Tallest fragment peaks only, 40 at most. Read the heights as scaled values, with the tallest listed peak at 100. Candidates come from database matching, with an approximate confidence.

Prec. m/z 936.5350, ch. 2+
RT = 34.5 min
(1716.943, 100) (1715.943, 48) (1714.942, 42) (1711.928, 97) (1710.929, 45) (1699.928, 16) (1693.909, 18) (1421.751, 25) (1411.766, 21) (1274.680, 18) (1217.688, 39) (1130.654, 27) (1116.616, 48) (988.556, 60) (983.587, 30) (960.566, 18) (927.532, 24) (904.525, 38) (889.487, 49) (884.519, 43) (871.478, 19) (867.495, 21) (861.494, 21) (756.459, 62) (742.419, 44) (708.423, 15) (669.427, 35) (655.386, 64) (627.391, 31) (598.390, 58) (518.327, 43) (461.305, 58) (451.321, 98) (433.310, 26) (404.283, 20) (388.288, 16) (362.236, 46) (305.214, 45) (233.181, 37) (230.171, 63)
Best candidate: (+304.21)-GVGHSFVQSAFK(+304.21) [secure, 99%]
Modifications: a TMTpro tag on the N-terminus and a TMTpro tag on K12
Elemental formula: C74[13C]14H136N18[15N]4O22
Monoisotopic mass: 1871.0551 Da
Precursor mass error: +0.2 ppm
Cleavages seen: 11 of 11
Protein: Phosphopentomutase (PGM2, Q96G03)
Residues: 257-268
Taxon: Homo sapiens
Precursor neutral mass: 1871.055 Da
Order not fixed by the main ion series: none
Assignments: y1 451.321, b4 655.386, y4 756.459, b7 988.556, b2 461.305, y2 598.390, b6 889.487, b8 1116.616, b1 362.236, cleaved tag 305.214, b5 742.419, y5 884.519, b3 518.327, y8 1217.688, y3 669.427, a4 627.391, y6 983.587, y7 1130.654, a2 433.310, b11 1421.751, prec-H2O++ 927.532, y5-NH3 867.495, a6 861.494, y10 1411.766, b6-H2O 871.478, b10 1274.680, a7 960.566

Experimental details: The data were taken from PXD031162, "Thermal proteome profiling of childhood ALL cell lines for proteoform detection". The specimen is from Homo sapiens. Sample details: material: cells; health: childhood B cell precursor acute lymphoblastic leukemia; extract: soluble protein after heat treatment; fraction: 57. Proteolysis: trypsin. Fragment spectra were generated by HCD and measured on Q Exactive HF.